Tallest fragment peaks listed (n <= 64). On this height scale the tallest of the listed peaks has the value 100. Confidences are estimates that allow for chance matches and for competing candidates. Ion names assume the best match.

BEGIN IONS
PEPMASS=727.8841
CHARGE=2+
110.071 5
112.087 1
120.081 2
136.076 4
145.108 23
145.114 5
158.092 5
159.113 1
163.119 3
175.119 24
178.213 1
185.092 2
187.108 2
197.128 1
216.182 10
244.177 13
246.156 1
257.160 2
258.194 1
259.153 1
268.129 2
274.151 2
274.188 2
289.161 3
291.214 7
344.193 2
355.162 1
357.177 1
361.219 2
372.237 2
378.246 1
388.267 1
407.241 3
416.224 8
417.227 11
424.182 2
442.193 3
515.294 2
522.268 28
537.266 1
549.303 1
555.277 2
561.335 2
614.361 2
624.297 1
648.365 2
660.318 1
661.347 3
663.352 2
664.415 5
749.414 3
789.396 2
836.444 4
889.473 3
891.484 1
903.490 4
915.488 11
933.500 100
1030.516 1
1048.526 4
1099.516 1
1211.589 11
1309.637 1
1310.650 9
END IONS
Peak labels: y1 (175.119), y2 (274.188), y3 (361.219), y5 (561.335), y6 (648.365), y7 (749.414), y8 (836.444), y9 (933.500), y10 (1048.526), y11 (1211.589), b1 (244.177), b2 (407.241), b3 (522.268), y1-NH3 (158.092), y2-NH3 (257.160), y3-NH3 (344.193), y9-H2O (915.488), y10-H2O (1030.516), b6-H2O (789.396), a1 (216.182), internal SV-CO (159.113), internal PS (185.092), internal SV (187.108), immonium R-NH3 (112.087), immonium Y (136.076), intact tag (145.108)
Candidate sequences:
1. (itraq4)-VYDPSTSSLSVR 0.99
Mods: an iTRAQ 4-plex tag on the N-terminus | Chemical formula: C60[13C]3H103N16[15N]O22 | Error: +0.1 ppm | Matched intensity: 71% | Bond coverage: 10 of 11 | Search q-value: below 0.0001 | Protein match: Collagen alpha-1(XII) chain (Col12a1, Q60847) | Residues: 1854-1865 | Species: Mus musculus | Measured neutral mass: 1453.754 Da

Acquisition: The sample derives from Mus musculus. Recorded for this sample: material: sperm; itraq mix: Cmtm4 knockout and wild type. Enzyme used for proteolysis: trypsin. Acquisition instrument: Q Exactive.